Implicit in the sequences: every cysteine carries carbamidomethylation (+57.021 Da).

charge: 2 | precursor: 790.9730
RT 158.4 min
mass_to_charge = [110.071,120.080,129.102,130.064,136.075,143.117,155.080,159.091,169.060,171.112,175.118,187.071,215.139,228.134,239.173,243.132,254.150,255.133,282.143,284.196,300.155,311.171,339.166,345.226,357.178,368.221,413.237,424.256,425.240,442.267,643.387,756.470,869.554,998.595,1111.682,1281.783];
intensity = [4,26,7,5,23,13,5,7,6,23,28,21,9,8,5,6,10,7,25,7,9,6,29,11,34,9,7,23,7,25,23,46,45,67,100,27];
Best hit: EGIGILEILNAIVAR
Probability: 50%
Alternatives: EGIGIIEILNAIVAR 50%
These differ only by I and L, which have the same mass.
Neutral mass: 1579.931 Da
Explained peaks (best match):
y(1): 175.118
y(3): 345.226
y(6): 643.387
y(7): 756.470
y(8): 869.554
y(9): 998.595
y(10): 1111.682
y(12): 1281.783
b(2): 187.071
b(3): 300.155
b(4): 357.178
b(2)-H2O: 169.060
b(3)-H2O: 282.143
b(4)-H2O: 339.166
int GI-CO: 143.117
int GI: 171.112
int LE-CO: 215.139
int LN: 228.134
int LE: 243.132
int IGI: 284.196
int GILE: 413.237

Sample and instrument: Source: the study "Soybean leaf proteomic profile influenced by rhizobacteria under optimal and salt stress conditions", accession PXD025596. The sample comes from Glycine max. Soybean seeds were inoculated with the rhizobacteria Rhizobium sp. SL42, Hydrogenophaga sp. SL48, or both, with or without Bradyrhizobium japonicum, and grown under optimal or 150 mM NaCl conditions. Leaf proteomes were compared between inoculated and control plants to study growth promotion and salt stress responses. Sample conditions: material: leaf; setting: growth chamber, vermiculite; time: 28 days after planting. Protease for the digest: trypsin. The mass spectrometer was Q Exactive HF.